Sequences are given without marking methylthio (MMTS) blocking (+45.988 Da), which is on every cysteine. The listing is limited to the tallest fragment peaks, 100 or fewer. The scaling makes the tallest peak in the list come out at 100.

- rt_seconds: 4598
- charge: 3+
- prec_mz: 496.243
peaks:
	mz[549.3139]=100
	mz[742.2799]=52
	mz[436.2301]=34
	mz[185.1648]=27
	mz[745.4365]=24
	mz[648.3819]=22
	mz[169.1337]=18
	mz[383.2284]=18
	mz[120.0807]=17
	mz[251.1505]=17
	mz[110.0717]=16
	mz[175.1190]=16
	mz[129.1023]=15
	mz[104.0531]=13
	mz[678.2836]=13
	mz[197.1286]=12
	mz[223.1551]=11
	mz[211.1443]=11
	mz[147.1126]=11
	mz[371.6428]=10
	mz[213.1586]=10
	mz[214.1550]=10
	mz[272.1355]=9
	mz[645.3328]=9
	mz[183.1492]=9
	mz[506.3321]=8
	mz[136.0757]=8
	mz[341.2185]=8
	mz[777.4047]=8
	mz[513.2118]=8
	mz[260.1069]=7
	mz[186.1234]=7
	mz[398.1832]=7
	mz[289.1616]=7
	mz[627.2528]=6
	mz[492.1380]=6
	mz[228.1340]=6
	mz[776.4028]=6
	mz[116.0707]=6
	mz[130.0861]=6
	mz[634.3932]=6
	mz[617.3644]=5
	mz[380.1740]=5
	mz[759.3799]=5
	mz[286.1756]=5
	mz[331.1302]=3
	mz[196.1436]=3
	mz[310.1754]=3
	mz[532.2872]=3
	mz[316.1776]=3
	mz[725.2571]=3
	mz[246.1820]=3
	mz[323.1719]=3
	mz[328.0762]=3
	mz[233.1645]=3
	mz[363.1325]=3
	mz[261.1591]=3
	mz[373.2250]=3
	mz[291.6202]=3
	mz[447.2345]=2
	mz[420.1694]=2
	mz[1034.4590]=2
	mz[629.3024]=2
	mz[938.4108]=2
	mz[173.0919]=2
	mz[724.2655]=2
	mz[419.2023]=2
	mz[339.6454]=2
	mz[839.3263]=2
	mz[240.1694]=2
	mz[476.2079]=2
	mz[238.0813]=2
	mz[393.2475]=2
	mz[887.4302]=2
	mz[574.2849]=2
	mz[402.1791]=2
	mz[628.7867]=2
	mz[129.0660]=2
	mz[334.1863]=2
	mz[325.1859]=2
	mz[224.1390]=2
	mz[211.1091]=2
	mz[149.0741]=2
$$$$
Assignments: y1 +R (175.1190) | y2 +N (289.1616) | y3 +F (436.2301) | y4 +L (549.3139) | y5 +V (648.3819) | y6 +P (745.4365) | y6^2 (373.2250) | b2 +HI (251.1505) | b3 +M[Oxidation] (398.1832) | b4 +D (513.2118) | b5 +N (627.2528) | b6 +D (742.2799) | b6^2 (371.6428) | b7 +P (839.3263) | b7^2 (420.1694) | b8 +V (938.4108) | y2-NH3 (272.1355) | y3-NH3 (419.2023) | y4-NH3 (532.2872) | y5-NH3^2 (316.1776) | b3-CH4SO (334.1863) | b3-H2O (380.1740) | b6-CH4SO (678.2836) | b6-H2O (724.2655) | b6-NH3 (725.2571) | b6-NH3^2 (363.1325) | b9-NH3 (1034.4590) | a2 (223.1551) | int. PV-CO (169.1337) | int. VL-CO (185.1648) | int. PV (197.1286) | int. VL (213.1586) | int. LF-CO (233.1645) | int. LF (261.1591) | int. M[Oxidation]DND (492.1380) | M immonium (104.0531) | H immonium (110.0717) | F immonium (120.0807)
Match: HIM[Oxidation]DNDPVLFNR
Confidence: 0.99
Modifications: oxidation on M3
Theoretical neutral mass: 1485.7034 Da
Explained intensity: 69%
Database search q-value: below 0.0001
Taxon: Saccharomyces cerevisiae

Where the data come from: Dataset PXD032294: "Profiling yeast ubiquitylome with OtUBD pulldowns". Organism of origin: Saccharomyces cerevisiae. The peptides come from proteins digested with trypsin. Measurements were performed with Q Exactive as the instrument.